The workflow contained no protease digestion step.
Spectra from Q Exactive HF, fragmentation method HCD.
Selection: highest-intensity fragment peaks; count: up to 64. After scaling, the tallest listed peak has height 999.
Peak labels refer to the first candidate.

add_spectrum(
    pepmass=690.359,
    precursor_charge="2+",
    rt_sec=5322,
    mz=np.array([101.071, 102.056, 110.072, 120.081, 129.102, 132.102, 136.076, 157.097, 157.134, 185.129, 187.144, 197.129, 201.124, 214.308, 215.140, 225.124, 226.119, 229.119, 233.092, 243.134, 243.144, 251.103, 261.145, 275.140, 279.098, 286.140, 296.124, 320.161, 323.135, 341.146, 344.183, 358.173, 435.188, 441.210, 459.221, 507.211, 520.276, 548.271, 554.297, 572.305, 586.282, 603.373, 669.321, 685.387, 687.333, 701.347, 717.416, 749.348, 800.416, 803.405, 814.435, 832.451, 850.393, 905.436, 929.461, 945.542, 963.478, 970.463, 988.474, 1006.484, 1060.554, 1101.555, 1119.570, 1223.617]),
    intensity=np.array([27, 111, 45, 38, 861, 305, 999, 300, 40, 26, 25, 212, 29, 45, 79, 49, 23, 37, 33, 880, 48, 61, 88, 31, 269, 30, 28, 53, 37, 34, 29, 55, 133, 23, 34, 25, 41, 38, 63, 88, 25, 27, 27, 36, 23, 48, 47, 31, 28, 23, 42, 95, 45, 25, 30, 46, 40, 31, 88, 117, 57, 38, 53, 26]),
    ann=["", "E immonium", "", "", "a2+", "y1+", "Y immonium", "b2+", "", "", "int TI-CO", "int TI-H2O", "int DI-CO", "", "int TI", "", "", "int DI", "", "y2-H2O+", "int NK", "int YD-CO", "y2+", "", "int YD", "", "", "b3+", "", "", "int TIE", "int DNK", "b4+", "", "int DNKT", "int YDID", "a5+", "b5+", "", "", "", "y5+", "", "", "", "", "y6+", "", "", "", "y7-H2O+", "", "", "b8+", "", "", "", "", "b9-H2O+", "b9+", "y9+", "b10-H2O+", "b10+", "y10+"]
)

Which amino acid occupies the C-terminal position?
Leucine or isoleucine, i.e. L/I.

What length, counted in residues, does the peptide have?
The peptide has 12 residues.

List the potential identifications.
1. GVYDIDNKTIEL, 99%

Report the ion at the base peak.
That peak, m/z 136.076, is Y immonium: the immonium ion of tyrosine.

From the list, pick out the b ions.
b2, b3, b4, b5, b8, b9 and b10.

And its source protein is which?
Copine-3 (CPNE3, O75131), residues 78 to 89.

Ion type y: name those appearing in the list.
y1, y2, y5, y6, y9 and y10.